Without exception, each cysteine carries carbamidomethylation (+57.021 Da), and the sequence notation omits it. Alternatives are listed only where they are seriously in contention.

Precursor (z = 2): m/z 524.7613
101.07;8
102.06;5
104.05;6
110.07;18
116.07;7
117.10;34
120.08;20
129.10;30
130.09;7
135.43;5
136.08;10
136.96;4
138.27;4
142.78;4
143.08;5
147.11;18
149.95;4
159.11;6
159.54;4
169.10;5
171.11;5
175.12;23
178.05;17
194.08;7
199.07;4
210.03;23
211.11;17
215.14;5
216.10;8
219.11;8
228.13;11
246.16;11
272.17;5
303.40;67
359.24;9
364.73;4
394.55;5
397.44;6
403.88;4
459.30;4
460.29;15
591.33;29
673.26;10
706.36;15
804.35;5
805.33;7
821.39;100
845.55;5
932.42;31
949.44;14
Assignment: VQDDMTIAR, 0.99
Modified residues: none; Molecular formula: C42H73N13O16S; Calculated monoisotopic mass: 1047.5019 Da; Precursor mass error: +5.9 ppm; Explained intensity: 44%; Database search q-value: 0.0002; Measured neutral mass: 1047.508 Da; Order not shown by the fragments: none
Peak annotations: 175.12 y1, 246.16 y2, 359.24 y3, 460.29 y4, 591.33 y5, 706.36 y6, 821.39 y7, 949.44 y8, 228.13 b2, 804.35 y7-17, 932.42 y8-17, 211.11 b2-17, 215.14 int TI, 101.07 imm. Q, 104.05 imm. M

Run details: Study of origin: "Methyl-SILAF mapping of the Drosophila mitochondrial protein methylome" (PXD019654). Source organism: Drosophila melanogaster. The digest was prepared with trypsin. MS2 fragmentation method: HCD.